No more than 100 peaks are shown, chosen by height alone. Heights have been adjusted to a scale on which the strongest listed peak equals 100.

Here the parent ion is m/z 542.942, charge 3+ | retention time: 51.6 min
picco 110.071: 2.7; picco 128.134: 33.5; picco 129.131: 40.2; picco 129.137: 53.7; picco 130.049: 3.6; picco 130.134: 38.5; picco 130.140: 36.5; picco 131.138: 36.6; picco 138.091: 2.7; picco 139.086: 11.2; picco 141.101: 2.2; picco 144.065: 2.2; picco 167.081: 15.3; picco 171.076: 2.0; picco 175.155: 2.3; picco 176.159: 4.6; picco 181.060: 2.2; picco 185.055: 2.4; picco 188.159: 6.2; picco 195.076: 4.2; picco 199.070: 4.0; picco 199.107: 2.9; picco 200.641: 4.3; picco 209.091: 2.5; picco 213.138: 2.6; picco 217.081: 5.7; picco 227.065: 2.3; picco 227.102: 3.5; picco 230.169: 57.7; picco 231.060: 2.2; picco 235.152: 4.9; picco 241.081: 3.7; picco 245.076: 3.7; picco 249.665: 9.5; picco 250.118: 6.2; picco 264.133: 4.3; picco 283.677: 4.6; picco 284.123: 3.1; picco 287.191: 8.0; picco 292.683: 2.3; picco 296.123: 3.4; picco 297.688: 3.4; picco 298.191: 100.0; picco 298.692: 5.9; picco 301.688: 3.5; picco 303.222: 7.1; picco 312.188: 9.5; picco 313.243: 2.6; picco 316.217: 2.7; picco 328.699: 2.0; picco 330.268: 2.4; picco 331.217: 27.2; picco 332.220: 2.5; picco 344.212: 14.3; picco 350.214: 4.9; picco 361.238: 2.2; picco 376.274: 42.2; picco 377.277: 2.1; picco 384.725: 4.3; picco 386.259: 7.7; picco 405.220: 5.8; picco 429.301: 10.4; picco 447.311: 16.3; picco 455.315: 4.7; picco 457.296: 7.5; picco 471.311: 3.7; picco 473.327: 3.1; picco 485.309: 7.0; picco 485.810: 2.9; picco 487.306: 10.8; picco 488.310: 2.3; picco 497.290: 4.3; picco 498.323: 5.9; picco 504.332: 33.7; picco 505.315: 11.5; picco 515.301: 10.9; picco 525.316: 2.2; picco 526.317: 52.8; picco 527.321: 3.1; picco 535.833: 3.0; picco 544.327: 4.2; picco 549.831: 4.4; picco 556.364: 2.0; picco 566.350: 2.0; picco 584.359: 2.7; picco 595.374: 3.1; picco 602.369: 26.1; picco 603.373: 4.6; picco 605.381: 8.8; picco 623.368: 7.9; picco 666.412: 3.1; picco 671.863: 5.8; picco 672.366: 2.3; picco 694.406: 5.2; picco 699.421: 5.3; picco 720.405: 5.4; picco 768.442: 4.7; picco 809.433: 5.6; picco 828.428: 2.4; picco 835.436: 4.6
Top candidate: no peptide assigned

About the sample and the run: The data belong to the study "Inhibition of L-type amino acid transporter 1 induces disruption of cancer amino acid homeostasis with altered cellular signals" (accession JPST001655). The sample derives from Homo sapiens. Tryptic phosphopeptides enriched by Fe(III)-IMAC, TMT 10-plex labeled, mixed, high pH C18 fractionated; nano LC-MS/MS on Q Exactive, MS2-based TMT quantitation. The sample: material: biliary tract cancer cells; strain: KKU-055; time: 30 min; extract: Fe(III)-IMAC phosphopeptide enrichment. Digest: trypsin. Spectra were acquired on Q Exactive.